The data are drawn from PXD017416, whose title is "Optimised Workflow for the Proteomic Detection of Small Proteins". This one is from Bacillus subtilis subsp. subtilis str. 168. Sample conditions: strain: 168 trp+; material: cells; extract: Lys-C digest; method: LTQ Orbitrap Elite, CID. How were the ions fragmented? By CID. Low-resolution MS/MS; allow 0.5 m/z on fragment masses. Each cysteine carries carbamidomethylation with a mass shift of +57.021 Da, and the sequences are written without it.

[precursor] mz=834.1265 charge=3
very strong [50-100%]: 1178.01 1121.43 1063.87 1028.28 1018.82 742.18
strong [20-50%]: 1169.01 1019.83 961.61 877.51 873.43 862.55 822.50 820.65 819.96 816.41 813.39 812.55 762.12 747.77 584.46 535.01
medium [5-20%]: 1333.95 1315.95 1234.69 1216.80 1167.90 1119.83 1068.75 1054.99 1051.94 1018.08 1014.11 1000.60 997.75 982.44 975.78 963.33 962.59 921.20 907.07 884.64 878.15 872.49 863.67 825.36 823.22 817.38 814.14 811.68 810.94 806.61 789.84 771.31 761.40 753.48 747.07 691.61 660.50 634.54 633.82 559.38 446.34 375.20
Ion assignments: y3+ (375.20); y4+ (446.34); y5+ (559.38); y6+ (660.50); y8+ (862.55); y9+ (961.61); y12+ (1234.69); b7+ (884.64); b8+ (997.75); b9+ (1068.75); b9++ (535.01); b10+ (1167.90); b10++ (584.46); b12++ (691.61); b13++ (742.18); b15++ (819.96); b16++ (877.51); b17++ (921.20); b19++ (1028.28); b20++ (1063.87); b21++ (1121.43); b22++ (1178.01); y10-H2O+ (1000.60); b6-H2O+ (753.48); y8+ isotope (863.67); y9+ isotope (962.59)
Best hit: (+43.01)-RKLNDTLIAVVDTGVDSTLADLK (weak, 45%); alternatively RK(+43.01)LNDTLIAVVDTGVDSTLADLK (very weak, 30%)
The doubt is over which residue is modified.